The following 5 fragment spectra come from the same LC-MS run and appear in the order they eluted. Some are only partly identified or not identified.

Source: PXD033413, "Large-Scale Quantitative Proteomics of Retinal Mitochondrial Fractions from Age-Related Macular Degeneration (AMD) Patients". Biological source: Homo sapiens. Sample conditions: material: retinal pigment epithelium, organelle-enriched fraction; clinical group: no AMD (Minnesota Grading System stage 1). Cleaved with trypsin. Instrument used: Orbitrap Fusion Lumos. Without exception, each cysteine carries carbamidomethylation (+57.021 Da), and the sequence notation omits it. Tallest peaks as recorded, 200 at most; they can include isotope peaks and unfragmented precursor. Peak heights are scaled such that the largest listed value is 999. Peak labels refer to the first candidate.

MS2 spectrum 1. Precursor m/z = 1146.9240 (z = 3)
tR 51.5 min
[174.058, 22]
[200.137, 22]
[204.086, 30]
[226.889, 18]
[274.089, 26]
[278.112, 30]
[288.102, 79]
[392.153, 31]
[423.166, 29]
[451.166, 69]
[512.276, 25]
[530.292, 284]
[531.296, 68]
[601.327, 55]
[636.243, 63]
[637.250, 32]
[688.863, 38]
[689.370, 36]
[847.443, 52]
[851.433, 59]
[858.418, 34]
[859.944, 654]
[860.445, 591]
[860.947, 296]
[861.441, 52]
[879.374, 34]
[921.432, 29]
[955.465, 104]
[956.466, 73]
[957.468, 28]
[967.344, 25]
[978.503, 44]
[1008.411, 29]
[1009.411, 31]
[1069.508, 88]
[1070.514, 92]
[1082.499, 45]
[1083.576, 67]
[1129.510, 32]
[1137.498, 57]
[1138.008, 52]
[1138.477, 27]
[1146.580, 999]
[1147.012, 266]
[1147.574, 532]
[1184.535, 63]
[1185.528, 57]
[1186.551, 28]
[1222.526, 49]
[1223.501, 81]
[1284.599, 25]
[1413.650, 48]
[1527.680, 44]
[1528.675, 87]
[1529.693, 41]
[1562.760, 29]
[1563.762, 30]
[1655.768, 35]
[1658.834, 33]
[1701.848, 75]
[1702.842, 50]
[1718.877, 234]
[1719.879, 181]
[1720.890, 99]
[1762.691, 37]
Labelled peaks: none
Assignment: unassigned

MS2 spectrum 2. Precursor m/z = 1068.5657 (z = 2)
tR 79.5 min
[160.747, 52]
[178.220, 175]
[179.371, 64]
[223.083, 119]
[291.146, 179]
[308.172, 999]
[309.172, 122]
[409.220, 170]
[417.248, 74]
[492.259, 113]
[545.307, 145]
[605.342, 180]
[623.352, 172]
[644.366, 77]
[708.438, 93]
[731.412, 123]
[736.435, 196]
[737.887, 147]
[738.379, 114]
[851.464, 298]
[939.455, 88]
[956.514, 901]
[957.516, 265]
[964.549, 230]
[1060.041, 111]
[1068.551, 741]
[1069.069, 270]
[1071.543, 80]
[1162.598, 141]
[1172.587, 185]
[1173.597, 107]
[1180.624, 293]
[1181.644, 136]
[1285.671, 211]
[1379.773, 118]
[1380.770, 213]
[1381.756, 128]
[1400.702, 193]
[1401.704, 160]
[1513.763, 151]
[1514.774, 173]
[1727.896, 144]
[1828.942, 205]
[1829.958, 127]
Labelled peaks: none
Assignment: none found

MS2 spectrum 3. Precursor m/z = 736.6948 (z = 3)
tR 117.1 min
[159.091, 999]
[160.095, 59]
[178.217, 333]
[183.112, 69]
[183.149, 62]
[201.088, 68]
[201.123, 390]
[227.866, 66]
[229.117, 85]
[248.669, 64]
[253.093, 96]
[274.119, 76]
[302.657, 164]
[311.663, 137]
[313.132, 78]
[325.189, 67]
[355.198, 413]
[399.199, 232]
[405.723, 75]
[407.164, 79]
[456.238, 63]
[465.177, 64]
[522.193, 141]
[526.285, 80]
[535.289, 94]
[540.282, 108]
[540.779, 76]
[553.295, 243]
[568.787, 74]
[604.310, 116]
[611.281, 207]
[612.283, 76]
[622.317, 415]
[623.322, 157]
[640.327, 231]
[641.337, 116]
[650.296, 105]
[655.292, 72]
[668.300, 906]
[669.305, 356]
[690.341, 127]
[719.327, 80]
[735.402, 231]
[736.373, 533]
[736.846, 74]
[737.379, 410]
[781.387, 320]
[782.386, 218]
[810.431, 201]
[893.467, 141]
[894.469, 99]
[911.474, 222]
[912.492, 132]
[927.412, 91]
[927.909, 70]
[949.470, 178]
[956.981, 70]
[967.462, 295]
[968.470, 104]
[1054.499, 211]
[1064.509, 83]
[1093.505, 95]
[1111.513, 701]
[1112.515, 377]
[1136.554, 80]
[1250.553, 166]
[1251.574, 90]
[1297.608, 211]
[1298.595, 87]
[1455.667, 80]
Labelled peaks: none
Assignment: no peptide assigned

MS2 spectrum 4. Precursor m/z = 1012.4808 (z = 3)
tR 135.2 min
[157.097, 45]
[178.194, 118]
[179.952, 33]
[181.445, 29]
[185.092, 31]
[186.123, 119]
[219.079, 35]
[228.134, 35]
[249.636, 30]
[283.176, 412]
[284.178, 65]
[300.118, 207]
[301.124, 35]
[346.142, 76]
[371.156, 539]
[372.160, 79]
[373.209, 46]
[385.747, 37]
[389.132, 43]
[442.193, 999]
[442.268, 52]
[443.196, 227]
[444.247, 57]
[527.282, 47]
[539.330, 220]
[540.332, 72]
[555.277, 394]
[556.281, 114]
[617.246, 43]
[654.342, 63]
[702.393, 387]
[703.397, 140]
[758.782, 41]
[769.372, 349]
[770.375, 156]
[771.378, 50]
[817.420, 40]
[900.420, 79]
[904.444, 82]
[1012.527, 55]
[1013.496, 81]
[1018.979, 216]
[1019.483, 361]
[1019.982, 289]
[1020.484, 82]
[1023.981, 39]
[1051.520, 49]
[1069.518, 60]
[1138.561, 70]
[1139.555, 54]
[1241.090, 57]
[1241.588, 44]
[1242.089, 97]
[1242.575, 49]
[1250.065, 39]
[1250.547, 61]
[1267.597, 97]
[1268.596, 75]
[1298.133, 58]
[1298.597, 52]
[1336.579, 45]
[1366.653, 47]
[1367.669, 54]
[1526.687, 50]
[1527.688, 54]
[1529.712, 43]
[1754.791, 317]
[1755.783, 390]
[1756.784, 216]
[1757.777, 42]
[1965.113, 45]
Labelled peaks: none
Assignment: none found

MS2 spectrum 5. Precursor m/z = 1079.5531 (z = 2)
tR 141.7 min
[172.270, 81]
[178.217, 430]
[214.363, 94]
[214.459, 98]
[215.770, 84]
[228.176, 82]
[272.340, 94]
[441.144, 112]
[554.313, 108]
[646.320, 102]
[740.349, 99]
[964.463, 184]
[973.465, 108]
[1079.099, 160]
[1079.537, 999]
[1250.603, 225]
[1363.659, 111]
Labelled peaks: 646.320 y6; 1250.603 y11; 1363.659 y12
Assignment: GLEGPLDLINYIDVAQQDGK [0.60] / other [0.40]